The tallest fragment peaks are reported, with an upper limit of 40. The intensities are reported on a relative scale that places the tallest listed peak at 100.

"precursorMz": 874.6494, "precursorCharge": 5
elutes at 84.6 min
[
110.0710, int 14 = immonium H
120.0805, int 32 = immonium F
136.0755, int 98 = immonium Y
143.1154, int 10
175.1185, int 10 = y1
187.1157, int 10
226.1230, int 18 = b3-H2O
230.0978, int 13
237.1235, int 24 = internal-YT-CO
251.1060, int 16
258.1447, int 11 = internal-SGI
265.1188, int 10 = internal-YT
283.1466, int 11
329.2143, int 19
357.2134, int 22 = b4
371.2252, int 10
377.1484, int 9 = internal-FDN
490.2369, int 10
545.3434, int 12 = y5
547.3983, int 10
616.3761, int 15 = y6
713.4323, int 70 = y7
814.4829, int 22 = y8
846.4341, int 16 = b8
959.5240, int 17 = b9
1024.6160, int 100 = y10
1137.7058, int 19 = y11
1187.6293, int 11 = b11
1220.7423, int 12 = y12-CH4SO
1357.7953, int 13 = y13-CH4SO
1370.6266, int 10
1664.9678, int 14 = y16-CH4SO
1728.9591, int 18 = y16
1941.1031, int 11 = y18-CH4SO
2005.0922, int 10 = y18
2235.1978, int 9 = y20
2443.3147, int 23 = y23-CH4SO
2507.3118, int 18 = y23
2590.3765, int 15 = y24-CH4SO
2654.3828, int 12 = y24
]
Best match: VSGILFDNIIDYTTYFGTNTEYIHGIHM[Oxidation]LPLTPASGLIR, probability 90%
Matched intensity: 85%
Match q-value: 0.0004
Neutral mass: 4368.211 Da
Residues whose order the peaks leave open: V1-I4, L5-N8, I10-D11, Y12-Y15, G17-N19, T20-E21, Y22-I23, H24-M28, P30-L31, S35-I38

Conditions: Digestion: trypsin.